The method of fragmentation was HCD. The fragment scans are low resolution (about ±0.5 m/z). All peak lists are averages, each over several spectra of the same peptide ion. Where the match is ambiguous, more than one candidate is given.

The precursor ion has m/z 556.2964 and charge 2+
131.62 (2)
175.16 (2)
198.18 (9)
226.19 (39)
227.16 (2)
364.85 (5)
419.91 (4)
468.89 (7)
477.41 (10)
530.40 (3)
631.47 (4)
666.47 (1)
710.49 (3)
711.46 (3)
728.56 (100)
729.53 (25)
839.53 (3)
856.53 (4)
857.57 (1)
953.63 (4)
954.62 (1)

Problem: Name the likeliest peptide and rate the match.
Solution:
1) SAPQPTGANIR: firm

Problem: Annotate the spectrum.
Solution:
175.16 → y1
364.85 → y7 2+
419.91 → y8-H2O 2+
477.41 → y9 2+
530.40 → y5
631.47 → y6
728.56 → y7
729.53 → y7 isotope
839.53 → y8-NH3
856.53 → y8
857.57 → y8 isotope
953.63 → y9
954.62 → y9 isotope

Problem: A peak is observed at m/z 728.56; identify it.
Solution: It is y7 at m/z 728.56: the last 7 residues (PTGANIR), charge 1+.

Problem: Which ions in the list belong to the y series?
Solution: y1, y5, y6, y7, y8 and y9.

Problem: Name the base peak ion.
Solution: That's y7 at m/z 728.56, in other words the last 7 residues (PTGANIR), charge 1+.